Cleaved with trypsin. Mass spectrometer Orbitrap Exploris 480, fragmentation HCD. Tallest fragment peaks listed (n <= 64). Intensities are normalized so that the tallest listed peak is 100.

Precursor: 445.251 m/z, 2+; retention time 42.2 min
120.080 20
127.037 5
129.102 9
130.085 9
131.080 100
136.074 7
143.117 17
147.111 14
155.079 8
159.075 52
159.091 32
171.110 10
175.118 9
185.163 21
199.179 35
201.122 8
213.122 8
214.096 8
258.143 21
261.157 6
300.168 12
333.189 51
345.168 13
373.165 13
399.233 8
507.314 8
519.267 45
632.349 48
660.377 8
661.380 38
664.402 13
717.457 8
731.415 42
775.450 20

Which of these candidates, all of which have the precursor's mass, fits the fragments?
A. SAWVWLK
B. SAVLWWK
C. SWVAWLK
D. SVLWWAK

B: SAVLWWK. Series b and y, matched ions: 3 for A, 7 for B, 1 for C and 1 for D.

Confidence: 0.98
Ions assigned:
131.080  a2
159.075  b2
333.189  y2
632.349  y4
519.267  y3
731.415  y5
159.091  W immonium
258.143  b3
143.117  internal AV-CO
147.111  y1
373.165  internal WW
345.168  internal WW-CO
300.168  internal LW
171.110  internal AV
129.102  y1-H2O
130.085  y1-NH3
399.233  internal VLW